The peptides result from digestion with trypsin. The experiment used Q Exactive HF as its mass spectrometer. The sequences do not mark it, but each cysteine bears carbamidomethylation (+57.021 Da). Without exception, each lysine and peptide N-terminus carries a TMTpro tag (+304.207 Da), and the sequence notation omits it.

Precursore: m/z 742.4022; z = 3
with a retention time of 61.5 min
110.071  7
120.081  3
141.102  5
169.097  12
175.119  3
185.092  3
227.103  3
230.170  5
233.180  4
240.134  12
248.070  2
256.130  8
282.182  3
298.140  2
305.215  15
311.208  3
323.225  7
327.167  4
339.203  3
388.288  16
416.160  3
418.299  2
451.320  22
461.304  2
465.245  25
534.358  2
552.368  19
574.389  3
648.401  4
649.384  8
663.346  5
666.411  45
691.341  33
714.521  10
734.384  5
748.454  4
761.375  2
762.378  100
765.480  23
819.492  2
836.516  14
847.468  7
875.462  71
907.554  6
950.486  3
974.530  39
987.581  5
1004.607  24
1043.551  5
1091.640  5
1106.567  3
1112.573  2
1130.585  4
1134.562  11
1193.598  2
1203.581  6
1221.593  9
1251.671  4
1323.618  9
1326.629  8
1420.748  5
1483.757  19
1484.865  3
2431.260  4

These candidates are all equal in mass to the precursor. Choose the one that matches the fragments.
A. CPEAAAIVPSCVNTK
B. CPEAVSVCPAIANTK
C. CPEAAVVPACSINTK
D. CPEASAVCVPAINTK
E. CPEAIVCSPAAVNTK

E, i.e. CPEAIVCSPAAVNTK. The counts of b and y ions that match are 7 for A, 6 for B, 6 for C, 6 for D and 16 for E.

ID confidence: firm, 99%
Ions assigned:
762.38,b4+
875.46,b5+
666.41,y3+
974.53,b6+
691.34,b3+
465.25,b1+
1004.61,y7+
765.48,y4+
451.32,y1+
552.37,y2+
305.22,whole tag
836.52,y5+
240.13,internal PAA
169.10,internal PA
1134.56,b7+
1221.59,b8+
649.38,y3-NH3+
256.13,internal SPA
847.47,a5+
1203.58,b8-H2O+
907.55,y6+
141.10,internal PA-CO
1091.64,y8+
987.58,y7-NH3+
734.38,a4+
663.35,a3+
648.40,y3-H2O+
748.45,y4-NH3+
327.17,internal SPAA
1251.67,y9+
1106.57,a7+
227.10,internal PE
339.20,internal PAAV
416.16,internal CSPA
185.09,internal SP
819.49,y5-NH3+
298.14,internal PEA
248.07,internal CS
1193.60,a8+
534.36,y2-H2O+